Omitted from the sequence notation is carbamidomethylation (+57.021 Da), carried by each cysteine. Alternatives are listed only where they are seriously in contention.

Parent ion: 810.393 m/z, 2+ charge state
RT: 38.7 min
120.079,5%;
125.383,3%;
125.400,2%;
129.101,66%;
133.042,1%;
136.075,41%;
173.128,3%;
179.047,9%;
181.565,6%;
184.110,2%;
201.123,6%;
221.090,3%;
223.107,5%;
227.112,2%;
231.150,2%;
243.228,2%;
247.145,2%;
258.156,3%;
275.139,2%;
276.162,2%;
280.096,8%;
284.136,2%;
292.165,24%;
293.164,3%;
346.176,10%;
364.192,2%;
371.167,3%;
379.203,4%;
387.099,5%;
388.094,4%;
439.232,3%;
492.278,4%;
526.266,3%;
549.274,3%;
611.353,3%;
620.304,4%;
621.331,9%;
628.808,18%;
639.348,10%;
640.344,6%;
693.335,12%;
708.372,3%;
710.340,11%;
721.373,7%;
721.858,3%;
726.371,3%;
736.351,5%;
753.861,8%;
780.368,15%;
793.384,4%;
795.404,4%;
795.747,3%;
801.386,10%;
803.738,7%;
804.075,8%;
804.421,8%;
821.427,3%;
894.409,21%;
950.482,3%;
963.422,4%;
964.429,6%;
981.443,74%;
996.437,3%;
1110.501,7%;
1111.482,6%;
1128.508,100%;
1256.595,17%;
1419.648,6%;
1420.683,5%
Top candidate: LSYKFSNSGSRITC
Estimated confidence: confident, 99%
Other candidates: n/a
Modifications: only the fixed ones
Elemental formula: C69H110N20O23S
Theoretical neutral mass: 1618.7773 Da
Bond coverage: 11 of 13
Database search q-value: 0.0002
Protein's organism: Homo sapiens
Residues whose order the peaks leave open: G9-S10, R11-I12
Fragment assignments: 179.047 = y1, 280.096 = y2, 549.274 = y4, 693.335 = y6, 780.368 = y7, 894.409 = y8, 981.443 = y9, 1128.508 = y10, 1256.595 = y11, 628.808 = y11(2+), 1419.648 = y12, 710.340 = y12(2+), 753.861 = y13(2+), 201.123 = b2, 364.192 = b3, 492.278 = b4, 639.348 = b5, 726.371 = b6, 721.373 = b13(2+), 963.422 = y9-H2O, 964.429 = y9-NH3, 1110.501 = y10-H2O, 1111.482 = y10-NH3, 620.304 = y11-NH3(2+), 346.176 = b3-H2O, 621.331 = b5-H2O, 708.372 = b6-H2O, 173.128 = a2, 611.353 = a5, 801.386 = precursor-H2O(2+), 292.165 = YK internal, 439.232 = YKF internal, 526.266 = SYKF internal, 120.079 = F immonium, 133.042 = C(cam) immonium, 136.075 = Y immonium

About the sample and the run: The sample originates from Homo sapiens. Experimental condition: material: tear fluid; extract: endogenous peptides (10 kDa filtrate). Sample preparation did not include digestion with a protease. Fragment spectra were generated by HCD and measured on Orbitrap Eclipse.